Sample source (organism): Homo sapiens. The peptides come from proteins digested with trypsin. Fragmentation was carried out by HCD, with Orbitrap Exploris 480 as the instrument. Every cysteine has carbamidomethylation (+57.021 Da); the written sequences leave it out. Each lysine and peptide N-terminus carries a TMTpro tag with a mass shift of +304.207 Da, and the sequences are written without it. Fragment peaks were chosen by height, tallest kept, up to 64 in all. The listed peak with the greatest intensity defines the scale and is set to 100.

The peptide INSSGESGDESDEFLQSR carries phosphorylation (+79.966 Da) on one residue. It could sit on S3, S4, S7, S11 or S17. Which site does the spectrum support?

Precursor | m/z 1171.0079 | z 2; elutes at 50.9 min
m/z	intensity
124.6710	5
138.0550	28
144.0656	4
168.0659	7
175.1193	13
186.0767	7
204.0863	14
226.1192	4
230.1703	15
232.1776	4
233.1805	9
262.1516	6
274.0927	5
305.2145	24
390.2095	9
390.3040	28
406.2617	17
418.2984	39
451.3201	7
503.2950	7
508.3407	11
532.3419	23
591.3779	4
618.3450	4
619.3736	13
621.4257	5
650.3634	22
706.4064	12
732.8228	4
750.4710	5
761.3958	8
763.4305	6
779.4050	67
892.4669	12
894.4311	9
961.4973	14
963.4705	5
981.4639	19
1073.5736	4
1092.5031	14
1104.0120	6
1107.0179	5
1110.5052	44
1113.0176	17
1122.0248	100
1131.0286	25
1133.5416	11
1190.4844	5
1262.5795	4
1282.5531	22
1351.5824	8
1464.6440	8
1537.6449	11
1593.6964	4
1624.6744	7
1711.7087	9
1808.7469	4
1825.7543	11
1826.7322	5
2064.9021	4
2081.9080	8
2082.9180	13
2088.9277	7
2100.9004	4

INSSGES[+79.9663]GDESDEFLQSR, with S7 as the site. b4 at 706.4064, b5 at 763.4305 and b6 at 892.4669: consistent with S7, not with S4. S7 fits b3 at 619.3736, b4 at 706.4064 and b6 at 892.4669; the alternative, S3, fails to. Compatible with y8 at 981.4639, y9 at 1110.5052 and y11 at 1282.5531: S7. Not compatible: S11.

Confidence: very high
Assignments:
- 175.1193: y1
- 262.1516: y2
- 305.2145: cleaved tag
- 390.2095: y3
- 390.3040: a1
- 418.2984: b1
- 503.2950: y4
- 532.3419: b2
- 591.3779: a3
- 619.3736: b3
- 650.3634: y5
- 706.4064: b4
- 761.3958: y6-H2O
- 763.4305: b5
- 779.4050: y6
- 892.4669: b6
- 894.4311: y7
- 961.4973: b7-H3PO4
- 981.4639: y8
- 1092.5031: y9-H2O
- 1110.5052: y9
- 1122.0248: p-H3PO4^2
- 1133.5416: b9-H3PO4
- 1262.5795: b10-H3PO4
- 1282.5531: y11
- 1351.5824: y12-H3PO4
- 1464.6440: b12-H3PO4
- 1537.6449: y14-H3PO4
- 1593.6964: b13-H3PO4
- 1624.6744: y15-H3PO4
- 1711.7087: y16-H3PO4
- 1825.7543: y17-H3PO4